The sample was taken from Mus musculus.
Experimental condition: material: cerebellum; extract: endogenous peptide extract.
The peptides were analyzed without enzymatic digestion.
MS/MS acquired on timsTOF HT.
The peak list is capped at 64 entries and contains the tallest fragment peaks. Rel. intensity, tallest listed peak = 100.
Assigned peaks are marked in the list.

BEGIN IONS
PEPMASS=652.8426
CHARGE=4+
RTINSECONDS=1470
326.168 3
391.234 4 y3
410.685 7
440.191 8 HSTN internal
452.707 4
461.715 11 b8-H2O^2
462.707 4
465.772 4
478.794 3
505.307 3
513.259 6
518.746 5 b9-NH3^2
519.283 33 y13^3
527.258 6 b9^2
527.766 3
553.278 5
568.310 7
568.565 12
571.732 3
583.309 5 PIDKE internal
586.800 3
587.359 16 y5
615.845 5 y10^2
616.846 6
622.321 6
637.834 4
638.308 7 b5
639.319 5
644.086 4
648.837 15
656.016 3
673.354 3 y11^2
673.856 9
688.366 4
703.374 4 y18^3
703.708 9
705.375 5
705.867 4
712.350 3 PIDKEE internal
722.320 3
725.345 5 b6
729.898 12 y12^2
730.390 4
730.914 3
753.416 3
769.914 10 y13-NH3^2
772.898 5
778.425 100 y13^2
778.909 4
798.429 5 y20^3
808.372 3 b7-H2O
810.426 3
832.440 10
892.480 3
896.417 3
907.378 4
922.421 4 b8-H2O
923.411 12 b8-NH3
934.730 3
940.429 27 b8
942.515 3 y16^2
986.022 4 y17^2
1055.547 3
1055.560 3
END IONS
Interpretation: NTWVHSTNIPIDKEEEKPVMLK (99%)
Chemical formula: C116H186N30O36S | Calculated mass: 2607.3367 Da | Share of listed intensity explained: 60% | Cleavages seen: 11 of 21 | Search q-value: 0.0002 | Source protein: Inositol 1,4,5-trisphosphate-gated calcium channel ITPR1 (Itpr1, P11881) | Location: 396-417 | Taxon: Mus musculus | Order not shown by the fragments: N1-T2, W3-V4, T7-N8, K13-K17, P18-V19, M20-K22